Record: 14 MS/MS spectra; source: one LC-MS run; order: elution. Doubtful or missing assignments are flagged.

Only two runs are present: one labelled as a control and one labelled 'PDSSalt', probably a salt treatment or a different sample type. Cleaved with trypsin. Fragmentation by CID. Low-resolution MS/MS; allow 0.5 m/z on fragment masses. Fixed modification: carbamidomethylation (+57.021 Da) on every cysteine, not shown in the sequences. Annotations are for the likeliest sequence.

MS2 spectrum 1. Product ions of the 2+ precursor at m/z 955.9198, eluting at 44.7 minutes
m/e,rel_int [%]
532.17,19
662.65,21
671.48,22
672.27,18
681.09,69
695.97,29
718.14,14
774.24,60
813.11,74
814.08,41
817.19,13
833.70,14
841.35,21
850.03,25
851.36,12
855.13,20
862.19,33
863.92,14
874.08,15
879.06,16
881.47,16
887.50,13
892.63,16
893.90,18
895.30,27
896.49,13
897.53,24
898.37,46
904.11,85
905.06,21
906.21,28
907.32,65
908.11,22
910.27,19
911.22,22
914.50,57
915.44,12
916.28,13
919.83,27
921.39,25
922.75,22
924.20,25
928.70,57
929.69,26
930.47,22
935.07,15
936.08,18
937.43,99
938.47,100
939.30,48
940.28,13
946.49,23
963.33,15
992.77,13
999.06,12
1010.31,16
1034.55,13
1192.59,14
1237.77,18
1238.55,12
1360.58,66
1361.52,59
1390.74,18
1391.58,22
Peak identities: {"b4-H2O": 532.17, "y15++": 681.09, "b6": 718.14, "y16++": 774.24, "y9": 862.19, "p-H2O++": 946.49, "y10": 963.33, "y11": 1034.55, "y13": 1192.59, "y15": 1360.58, "y15 isotope": 1361.52}
Top candidate: FESWPAGTATGNSGAEDGR selected as M+1, good

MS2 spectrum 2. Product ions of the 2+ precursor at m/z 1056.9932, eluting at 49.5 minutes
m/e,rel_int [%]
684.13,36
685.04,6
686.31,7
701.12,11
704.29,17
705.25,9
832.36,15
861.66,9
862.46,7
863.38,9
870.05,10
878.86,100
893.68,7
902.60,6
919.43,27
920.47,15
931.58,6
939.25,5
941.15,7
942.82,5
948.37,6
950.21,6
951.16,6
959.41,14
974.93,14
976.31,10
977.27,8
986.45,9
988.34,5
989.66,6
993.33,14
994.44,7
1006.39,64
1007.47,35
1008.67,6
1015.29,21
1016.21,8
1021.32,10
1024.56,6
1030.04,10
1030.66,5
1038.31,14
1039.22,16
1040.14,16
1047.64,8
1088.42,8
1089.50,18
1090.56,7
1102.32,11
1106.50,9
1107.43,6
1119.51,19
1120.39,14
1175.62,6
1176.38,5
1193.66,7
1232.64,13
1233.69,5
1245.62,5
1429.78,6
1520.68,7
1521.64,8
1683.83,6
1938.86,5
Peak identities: {"y6-H2O": 686.31, "y6": 704.29, "y6 isotope": 705.25, "y7": 832.36, "b8-NH3": 863.38, "y8": 919.43, "y8 isotope": 920.47, "y9-H2O": 988.34, "b9": 993.33, "b9 isotope": 994.44, "y9": 1006.39, "y9 isotope": 1007.47, "p-H2O++": 1047.64, "b10-H2O": 1088.42, "b10-NH3": 1089.50, "b10-NH3 isotope": 1090.56, "b10": 1106.50, "b10 isotope": 1107.43, "y10": 1119.51, "y10 isotope": 1120.39, "b11-H2O": 1175.62, "b11": 1193.66, "y11": 1232.64, "y11 isotope": 1233.69, "y13": 1520.68, "y13 isotope": 1521.64, "y14": 1683.83}
Top candidate: AAANTYCQLLSSQSDNNVR selected as M+1, firm

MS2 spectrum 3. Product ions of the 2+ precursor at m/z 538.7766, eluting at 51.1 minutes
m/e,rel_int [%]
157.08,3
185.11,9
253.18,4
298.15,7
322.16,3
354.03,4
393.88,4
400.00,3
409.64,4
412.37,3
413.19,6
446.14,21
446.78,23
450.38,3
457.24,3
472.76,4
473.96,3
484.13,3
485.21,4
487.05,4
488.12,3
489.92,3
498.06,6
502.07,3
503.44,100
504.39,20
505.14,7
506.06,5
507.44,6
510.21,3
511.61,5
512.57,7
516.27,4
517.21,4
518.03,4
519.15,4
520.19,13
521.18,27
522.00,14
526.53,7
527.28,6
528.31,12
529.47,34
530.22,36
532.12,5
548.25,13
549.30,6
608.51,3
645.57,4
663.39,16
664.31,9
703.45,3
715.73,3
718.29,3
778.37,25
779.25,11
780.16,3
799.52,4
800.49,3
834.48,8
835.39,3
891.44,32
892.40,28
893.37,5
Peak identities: {"b2": 185.11, "b3": 298.15, "y2": 322.16, "b4": 413.19, "y7++": 446.14, "b5-H2O": 510.21, "b5": 528.31, "p-H2O++": 529.47, "p-NH3++": 530.22, "y4": 548.25, "y4 isotope": 549.30, "y5": 663.39, "y5 isotope": 664.31, "y6": 778.37, "y6 isotope": 779.25, "y7": 891.44}
Top candidate: ALLDDPEFR selected as M+1, firm

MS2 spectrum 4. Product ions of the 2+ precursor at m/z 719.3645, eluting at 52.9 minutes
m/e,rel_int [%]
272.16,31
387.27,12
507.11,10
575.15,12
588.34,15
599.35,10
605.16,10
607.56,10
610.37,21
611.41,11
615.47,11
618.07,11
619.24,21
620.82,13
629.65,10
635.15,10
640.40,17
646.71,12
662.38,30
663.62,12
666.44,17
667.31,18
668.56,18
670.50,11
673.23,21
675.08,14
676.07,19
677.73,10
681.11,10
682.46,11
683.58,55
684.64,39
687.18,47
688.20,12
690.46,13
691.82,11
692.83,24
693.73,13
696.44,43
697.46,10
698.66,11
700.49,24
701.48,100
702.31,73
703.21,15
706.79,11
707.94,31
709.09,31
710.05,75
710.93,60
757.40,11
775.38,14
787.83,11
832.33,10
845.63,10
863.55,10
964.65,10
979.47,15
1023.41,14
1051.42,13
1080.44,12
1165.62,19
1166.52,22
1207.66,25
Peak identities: {"y2": 272.16, "y3": 387.27, "y5": 575.15, "b5-NH3": 588.34, "y6": 662.38, "y12++": 668.56, "b6-H2O": 700.49, "p-H2O++": 710.05, "b7-H2O": 757.40, "b7": 775.38, "y8": 832.33, "b11": 1165.62}
Top candidate: TVQYLIGSGMDPR selected as M+1, firm

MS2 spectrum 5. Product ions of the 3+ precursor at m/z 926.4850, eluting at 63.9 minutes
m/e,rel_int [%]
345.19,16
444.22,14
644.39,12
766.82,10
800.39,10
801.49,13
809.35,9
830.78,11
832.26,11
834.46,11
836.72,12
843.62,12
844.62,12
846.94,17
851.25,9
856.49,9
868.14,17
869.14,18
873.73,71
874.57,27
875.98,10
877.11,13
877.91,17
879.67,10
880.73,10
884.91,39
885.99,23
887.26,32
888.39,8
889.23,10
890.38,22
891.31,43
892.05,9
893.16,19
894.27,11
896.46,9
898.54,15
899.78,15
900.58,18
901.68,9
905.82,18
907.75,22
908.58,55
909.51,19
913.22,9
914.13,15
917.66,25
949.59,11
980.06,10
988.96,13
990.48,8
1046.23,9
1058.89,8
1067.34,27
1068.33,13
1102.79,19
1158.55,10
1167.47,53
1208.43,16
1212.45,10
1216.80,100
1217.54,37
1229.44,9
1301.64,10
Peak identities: {"y3": 345.19, "y4": 444.22, "y6": 644.39, "b15++": 766.82, "y8": 800.39, "y9": 887.26, "y9 isotope": 888.39, "b17++": 889.23, "b19++": 988.96, "b21++": 1067.34, "b22++": 1102.79, "b23++": 1167.47, "b24++": 1216.80, "y13": 1301.64}
Top candidate: QLIPHLTQGSSVVDGDELSGVAEVPTK selected as M+1, good

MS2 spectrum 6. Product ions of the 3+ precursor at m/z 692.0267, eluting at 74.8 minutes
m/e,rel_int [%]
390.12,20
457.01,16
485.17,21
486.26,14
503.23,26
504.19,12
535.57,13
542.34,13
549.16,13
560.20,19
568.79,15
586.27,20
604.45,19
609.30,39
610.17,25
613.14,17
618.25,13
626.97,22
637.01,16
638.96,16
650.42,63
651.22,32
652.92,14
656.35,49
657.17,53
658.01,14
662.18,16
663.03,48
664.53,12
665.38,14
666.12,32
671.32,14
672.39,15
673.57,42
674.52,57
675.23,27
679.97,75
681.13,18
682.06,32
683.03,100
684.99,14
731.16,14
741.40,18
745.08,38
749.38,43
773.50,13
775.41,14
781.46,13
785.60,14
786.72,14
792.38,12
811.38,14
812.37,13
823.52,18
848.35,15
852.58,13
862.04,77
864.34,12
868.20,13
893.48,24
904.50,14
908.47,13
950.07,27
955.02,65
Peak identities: {"y13++": 652.92, "b7": 656.35, "b15++": 663.03, "y15++": 745.08, "y6": 749.38, "y7": 848.35, "b19++": 893.48, "b20++": 950.07}
Top candidate: EDGPSVAIVGATGAVGQEFLR selected as M+1, fair

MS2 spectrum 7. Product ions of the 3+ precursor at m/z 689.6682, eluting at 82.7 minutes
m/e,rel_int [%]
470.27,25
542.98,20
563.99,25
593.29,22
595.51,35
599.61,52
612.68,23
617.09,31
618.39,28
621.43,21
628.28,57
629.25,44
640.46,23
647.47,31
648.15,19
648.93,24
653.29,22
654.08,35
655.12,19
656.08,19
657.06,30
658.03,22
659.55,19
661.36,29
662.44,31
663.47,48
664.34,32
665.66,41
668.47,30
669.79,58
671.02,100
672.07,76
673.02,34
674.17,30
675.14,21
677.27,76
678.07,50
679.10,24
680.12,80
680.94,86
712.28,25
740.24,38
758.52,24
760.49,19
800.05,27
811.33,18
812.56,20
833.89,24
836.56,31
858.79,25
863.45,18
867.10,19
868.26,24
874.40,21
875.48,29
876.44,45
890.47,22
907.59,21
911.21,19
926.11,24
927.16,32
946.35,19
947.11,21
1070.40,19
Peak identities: {"y5": 593.29, "b12++": 599.61, "b13++": 628.28, "y6": 740.24, "y7": 811.33, "y8": 868.26, "b17++": 875.48, "y17++": 876.44, "b18++": 911.21, "y18++": 926.11, "b19++": 946.35, "b10": 1070.40}
Top candidate: NTVEDEAVVLGAGAFEM[+15.9949]AAR selected as M+1, firm

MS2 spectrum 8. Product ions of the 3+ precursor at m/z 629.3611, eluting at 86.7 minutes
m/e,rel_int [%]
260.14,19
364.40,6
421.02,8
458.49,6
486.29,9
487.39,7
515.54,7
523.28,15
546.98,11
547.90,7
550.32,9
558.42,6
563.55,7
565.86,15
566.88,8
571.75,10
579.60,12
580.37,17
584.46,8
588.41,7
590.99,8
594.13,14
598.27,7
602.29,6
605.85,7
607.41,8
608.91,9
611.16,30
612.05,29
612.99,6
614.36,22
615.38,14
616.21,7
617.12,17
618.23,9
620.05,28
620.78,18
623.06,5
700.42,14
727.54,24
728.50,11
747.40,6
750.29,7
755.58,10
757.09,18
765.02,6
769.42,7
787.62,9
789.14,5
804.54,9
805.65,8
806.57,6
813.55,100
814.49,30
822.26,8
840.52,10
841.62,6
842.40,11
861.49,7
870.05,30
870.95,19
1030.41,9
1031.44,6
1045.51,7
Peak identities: {"y2": 260.14, "y6++": 364.40, "y4": 486.29, "b9++": 523.28, "b10++": 579.60, "y5": 614.36, "b12++": 700.42, "y6": 727.54, "y6 isotope": 728.50, "b13++": 757.09, "y13++": 765.02, "b7": 769.42, "b14-H2O++": 804.54, "b14++": 813.55, "y14++": 822.26, "y7": 840.52, "y7 isotope": 841.62, "b15++": 870.05, "b9": 1045.51}
Top candidate: LKDPDAEFEIIQILLK selected as M+1, firm

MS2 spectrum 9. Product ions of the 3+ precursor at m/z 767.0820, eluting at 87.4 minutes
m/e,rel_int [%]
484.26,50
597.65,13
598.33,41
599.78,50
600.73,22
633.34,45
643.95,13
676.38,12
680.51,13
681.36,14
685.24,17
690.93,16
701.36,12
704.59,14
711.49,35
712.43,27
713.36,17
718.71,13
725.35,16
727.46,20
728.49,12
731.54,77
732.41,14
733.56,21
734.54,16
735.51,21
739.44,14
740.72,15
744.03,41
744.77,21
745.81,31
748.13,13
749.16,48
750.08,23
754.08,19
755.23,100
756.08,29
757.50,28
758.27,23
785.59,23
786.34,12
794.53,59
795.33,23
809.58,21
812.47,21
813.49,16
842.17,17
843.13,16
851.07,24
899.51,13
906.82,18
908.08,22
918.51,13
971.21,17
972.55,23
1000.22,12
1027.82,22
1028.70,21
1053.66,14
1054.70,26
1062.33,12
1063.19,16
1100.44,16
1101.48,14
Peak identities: {"y4": 484.26, "y5": 598.33, "y10++ or b11++": 599.78, "b6": 681.36, "y6": 711.49, "y13++": 744.03, "b14++": 794.53, "y14++": 809.58, "b7": 812.47, "b15++": 851.07, "b8": 899.51, "b16++": 908.08, "y8": 972.55, "b10": 1100.44}
Top candidate: QLVNLLMSNSPENFLNPVIR selected as M+1, firm

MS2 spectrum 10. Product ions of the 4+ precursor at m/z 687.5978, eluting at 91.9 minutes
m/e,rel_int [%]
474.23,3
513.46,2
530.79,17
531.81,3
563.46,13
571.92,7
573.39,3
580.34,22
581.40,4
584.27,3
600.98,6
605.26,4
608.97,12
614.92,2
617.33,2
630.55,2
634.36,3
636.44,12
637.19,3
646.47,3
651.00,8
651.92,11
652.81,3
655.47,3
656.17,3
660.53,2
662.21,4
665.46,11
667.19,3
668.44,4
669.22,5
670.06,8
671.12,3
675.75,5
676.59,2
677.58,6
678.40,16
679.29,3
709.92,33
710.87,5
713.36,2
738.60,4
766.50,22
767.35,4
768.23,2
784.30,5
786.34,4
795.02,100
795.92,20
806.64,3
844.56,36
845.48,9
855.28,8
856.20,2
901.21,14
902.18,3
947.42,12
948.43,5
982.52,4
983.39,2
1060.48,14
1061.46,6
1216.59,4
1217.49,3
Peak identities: {"y15+++": 563.46, "b11++": 580.34, "b6": 584.27, "b12++": 608.97, "y11++": 636.44, "b13++": 665.46, "y12++": 709.92, "b7": 713.36, "y13++": 766.50, "b8": 784.30, "y14++": 795.02, "y15++": 844.56, "y16++": 901.21, "b9": 947.42, "b9 isotope": 948.43, "y17++": 982.52, "b10": 1060.48, "b10 isotope": 1061.46, "b12": 1216.59, "b12 isotope": 1217.49}
Top candidate: ALQEAAEAYLVGLFEDTNLCAIHAK, firm

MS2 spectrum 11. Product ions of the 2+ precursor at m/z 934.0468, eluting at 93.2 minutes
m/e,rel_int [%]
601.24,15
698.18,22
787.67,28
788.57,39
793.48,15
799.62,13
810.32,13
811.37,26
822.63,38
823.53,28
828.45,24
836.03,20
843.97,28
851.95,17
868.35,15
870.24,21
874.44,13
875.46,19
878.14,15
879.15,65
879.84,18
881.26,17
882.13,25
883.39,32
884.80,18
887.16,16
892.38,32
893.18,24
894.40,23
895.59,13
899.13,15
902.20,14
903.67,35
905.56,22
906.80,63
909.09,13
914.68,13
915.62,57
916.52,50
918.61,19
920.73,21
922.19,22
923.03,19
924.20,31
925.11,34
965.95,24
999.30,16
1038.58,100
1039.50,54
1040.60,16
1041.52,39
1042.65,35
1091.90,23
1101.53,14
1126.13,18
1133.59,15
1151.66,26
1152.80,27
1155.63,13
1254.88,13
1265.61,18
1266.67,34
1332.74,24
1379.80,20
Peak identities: {"b6": 601.24, "b7-NH3": 698.18, "b8-H2O": 810.32, "b8-NH3": 811.37, "b8": 828.45, "p-H2O++": 924.20, "y10": 1038.58, "y10 isotope": 1039.50, "y11": 1151.66, "y12": 1265.61}
Top candidate: FGSPVLNLPEVAIIALGR selected as M+1, speculative

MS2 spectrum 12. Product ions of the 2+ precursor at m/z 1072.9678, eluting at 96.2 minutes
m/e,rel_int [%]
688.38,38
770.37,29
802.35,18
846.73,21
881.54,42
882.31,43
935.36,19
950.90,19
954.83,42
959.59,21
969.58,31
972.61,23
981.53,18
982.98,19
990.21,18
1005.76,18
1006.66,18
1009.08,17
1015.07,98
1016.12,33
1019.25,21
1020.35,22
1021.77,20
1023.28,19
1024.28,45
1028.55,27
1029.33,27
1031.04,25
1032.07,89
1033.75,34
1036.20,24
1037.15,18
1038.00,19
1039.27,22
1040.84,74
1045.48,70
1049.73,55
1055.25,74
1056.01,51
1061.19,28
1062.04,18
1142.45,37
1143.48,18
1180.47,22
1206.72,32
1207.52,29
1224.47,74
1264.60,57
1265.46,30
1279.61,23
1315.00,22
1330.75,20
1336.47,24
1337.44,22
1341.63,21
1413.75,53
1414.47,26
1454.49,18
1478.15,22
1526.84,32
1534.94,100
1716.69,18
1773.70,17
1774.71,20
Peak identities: {"y15": 1773.70, "y15 isotope": 1774.71}
Top candidate: SGLIDDMGIEDM[+15.9949]MMEALEK selected as M+1, speculative; else SGLIDDMGIEDMM[+15.9949]MEALEK selected as M+1, speculative; else SGLIDDMGIEDMMM[+15.9949]EALEK selected as M+1, speculative

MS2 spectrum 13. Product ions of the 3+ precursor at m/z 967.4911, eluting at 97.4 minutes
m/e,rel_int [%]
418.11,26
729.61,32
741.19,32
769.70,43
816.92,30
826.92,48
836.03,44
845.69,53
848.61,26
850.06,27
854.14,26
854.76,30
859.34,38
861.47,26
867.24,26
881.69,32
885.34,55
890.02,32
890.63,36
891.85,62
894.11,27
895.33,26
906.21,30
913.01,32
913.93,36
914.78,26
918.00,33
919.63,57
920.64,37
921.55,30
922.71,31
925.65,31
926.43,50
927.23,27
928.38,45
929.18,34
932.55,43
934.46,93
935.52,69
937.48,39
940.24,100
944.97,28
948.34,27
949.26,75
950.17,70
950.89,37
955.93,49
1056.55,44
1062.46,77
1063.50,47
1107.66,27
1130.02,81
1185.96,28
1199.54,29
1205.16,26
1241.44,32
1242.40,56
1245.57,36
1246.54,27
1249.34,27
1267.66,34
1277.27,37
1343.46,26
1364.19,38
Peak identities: {"y4": 418.11, "y8": 859.34, "b17++": 913.01, "y18++": 919.63, "b8": 949.26, "y20++": 1056.55, "b9": 1062.46, "b9 isotope": 1063.50, "y21++": 1130.02, "b23++": 1241.44, "y12": 1245.57, "y12 isotope": 1246.54, "b24++": 1277.27, "y25++": 1343.46}
Top candidate: DVPCAVFCIPPLSVVGLSEQEALAEAK selected as M+1, good

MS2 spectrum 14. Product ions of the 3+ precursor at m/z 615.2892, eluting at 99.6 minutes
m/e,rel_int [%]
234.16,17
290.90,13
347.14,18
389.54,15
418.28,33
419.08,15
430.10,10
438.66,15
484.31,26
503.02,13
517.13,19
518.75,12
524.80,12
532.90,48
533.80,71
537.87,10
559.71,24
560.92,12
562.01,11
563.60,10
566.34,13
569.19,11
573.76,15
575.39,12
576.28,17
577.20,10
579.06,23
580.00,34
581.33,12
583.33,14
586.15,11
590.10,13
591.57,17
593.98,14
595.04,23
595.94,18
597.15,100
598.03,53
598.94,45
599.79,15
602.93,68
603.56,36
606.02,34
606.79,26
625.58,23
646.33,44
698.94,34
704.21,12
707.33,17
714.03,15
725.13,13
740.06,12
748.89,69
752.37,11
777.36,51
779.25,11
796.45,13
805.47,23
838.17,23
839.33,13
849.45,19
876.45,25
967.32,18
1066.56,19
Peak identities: {"y2": 234.16, "y3": 347.14, "y4": 418.28, "y8++": 438.66, "b8++": 484.31, "b9-H2O++": 524.80, "b9++": 533.80, "y10++": 559.71, "y11++": 625.58, "y6": 646.33, "y12++": 698.94, "b12-H2O++": 704.21, "b6": 725.13, "b13++": 748.89, "y7": 777.36, "b14-H2O++": 796.45, "b14++": 805.47, "y8": 876.45, "b8": 967.32}
Top candidate: EDSDFMIEVMDIALSK selected as M+1, firm